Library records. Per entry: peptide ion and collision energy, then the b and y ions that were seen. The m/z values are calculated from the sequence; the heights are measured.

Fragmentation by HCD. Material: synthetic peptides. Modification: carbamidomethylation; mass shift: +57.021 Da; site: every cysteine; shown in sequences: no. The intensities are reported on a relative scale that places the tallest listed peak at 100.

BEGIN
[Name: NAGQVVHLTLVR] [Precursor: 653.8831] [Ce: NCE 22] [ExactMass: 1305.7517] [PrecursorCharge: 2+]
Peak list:
(175.12 18) (y1);
(186.09 27) (b2);
(243.11 5) (b3);
(274.19 7) (y2);
(371.17 39) (b4);
(387.27 7) (y3);
(470.24 42) (b5);
(488.32 25) (y4);
(532.83 16) (y9++);
(561.34 100) (y10++);
(569.30 23) (b6);
(596.86 33) (y11++);
(601.40 25) (y5);
(706.36 20) (b7);
(738.46 70) (y6);
(819.45 17) (b8);
(837.53 76) (y7);
(920.49 10) (b9);
(936.60 52) (y8);
(1033.58 6) (b10);
(1064.66 10) (y9);
(1121.68 20) (y10);
(1132.65 18) (b11)
END

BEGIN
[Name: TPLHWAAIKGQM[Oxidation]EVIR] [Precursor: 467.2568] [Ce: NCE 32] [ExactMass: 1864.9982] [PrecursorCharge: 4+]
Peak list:
(175.12 21) (y1);
(199.11 9) (b2);
(288.20 26) (y2);
(318.17 6) (b5++);
(332.18 3) (y5++);
(353.69 2) (b6++);
(387.27 29) (y3);
(424.72 2) (y7++);
(449.25 17) (b4);
(488.77 67) (y8++);
(516.31 29) (y4);
(518.95 100) (y13+++);
(545.31 33) (y9++);
(556.64 21) (y14+++);
(580.83 63) (y10++);
(588.99 45) (y15+++);
(602.34 2) (b11++);
(616.34 69) (y11++);
(663.35 15) (y5);
(709.38 89) (y12++);
(777.40 2) (b7);
(777.91 16) (y13++);
(791.41 5) (y6);
(834.46 2) (y14++);
(848.43 77) (y7);
(976.52 29) (y8);
(1089.61 3) (y9);
(1160.65 3) (y10);
(1231.68 3) (y11)
END

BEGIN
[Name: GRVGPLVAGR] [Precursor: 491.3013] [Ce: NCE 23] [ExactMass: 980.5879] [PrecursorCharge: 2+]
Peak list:
(175.12 49) (y1);
(214.13 54) (b2);
(370.22 40) (b4);
(384.74 28) (y8++);
(402.25 22) (y4);
(612.38 27) (y6);
(669.40 64) (y7);
(679.42 58) (b7);
(768.47 100) (y8);
(807.48 42) (b9)
END

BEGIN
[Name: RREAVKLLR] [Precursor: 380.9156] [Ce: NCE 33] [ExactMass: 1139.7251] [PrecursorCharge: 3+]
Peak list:
(157.11 13) (b2++);
(175.12 100) (y1);
(221.63 10) (b3++);
(288.20 16) (y2);
(370.73 17) (b6++);
(401.29 28) (y3);
(427.27 11) (b7++);
(483.81 8) (b8++);
(492.82 12) (y8++);
(529.38 22) (y4);
(628.45 6) (y5);
(699.49 8) (y6)
END

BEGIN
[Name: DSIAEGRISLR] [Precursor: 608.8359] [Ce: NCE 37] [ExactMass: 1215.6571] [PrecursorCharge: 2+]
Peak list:
(175.12 43) (y1);
(203.07 13) (b2);
(288.20 3) (y2);
(316.15 14) (b3);
(322.71 1) (y5++);
(351.22 34) (y6++);
(375.24 7) (y3);
(387.19 6) (b4);
(415.75 2) (y7++);
(451.26 6) (y8++);
(488.32 10) (y4);
(507.81 6) (y9++);
(516.23 1) (b5);
(551.32 100) (y10++);
(644.42 1) (y5);
(701.44 2) (y6);
(729.35 5) (b7);
(830.48 2) (y7);
(901.52 5) (y8);
(929.47 5) (b9);
(1042.55 6) (b10)
END